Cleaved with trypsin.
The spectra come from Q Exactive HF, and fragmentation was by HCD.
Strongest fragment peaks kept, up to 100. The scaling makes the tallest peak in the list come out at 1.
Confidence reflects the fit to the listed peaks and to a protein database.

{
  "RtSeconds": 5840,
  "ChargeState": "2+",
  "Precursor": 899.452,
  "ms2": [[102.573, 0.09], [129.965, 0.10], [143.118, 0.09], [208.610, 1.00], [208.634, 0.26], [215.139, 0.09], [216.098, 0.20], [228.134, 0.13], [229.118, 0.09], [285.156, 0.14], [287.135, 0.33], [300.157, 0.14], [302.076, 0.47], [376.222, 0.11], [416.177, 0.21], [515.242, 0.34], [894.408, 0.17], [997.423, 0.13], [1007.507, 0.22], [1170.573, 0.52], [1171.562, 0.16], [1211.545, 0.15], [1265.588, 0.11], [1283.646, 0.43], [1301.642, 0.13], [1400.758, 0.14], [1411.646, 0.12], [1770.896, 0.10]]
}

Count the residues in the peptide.
Its length is 15 residues.

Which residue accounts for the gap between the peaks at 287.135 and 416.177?
It works out to 129.042, which fits glutamate (E) (residue mass 129.043).

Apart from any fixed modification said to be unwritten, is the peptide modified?
Yep: carbamidomethylation on C9.

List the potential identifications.
TNAEVIYIC[+57.0215]NIMTQK
Assignment confidence: 0.90

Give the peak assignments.
b2 = 216.098, internal NI = 228.134, internal EV = 229.118, b3 = 287.135, internal AEV = 300.157, y3 = 376.222, b4 = 416.177, b5 = 515.242, y7 = 894.408, y8 = 1007.507, y9 = 1170.573, y10 = 1283.646

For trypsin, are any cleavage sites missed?
There are none.

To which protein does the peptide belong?
Putative gluconeogenesis factor (BSQ49_03130, A0A3Q8CLH1, Liquorilactobacillus hordei), residues 220 to 234.

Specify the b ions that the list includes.
b2, b3, b4 and b5.